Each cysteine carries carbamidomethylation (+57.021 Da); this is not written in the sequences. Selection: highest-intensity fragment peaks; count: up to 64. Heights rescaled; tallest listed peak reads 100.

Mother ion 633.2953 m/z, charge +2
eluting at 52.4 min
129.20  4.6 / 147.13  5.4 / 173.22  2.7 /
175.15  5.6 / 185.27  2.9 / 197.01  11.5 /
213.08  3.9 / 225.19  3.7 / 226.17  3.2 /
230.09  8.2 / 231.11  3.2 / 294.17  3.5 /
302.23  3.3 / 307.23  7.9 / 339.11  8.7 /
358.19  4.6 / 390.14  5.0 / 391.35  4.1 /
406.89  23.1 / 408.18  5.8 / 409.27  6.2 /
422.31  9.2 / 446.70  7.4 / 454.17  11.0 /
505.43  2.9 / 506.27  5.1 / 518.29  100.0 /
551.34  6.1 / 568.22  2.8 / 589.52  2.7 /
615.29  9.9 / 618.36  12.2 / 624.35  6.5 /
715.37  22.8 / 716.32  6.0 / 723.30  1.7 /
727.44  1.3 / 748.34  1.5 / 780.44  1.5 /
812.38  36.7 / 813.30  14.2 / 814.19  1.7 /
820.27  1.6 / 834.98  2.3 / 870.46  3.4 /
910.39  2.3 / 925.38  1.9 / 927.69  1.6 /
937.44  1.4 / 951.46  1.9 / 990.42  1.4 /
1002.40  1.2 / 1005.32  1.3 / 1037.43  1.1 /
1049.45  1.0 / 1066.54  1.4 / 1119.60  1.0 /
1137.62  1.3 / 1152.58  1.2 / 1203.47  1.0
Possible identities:
- [-17.0265]-QINDPPPVDCK (prob. 99%)
Formula: C54H84N14O19S | Error: +0.2 ppm | Matched intensity: 47% | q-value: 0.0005 | Taxon: Danio rerio | Neutral mass: 1264.576 Da
Assignments:
129.20: y1-H2O
147.13: y1
197.01: a2
225.19: b2
307.23: y2
339.11: b3
358.19: y6++
406.89: y7++
422.31: y3
454.17: b4
551.34: b5
618.36: y5
624.35: precursor-H2O++
715.37: y6
716.32: y6 iso1
812.38: y7
813.30: y7 iso1
910.39: y8-NH3

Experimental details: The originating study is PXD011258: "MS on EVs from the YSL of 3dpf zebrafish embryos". The sample comes from Danio rerio. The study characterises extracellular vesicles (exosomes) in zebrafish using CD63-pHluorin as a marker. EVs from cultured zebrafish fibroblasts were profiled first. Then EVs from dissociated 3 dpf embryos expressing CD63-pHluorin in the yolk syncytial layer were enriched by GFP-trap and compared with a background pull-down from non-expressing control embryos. Protease used: trypsin. The spectra come from LTQ Orbitrap, and fragmentation was by HCD. Expect fragment mass errors of up to 0.5 m/z.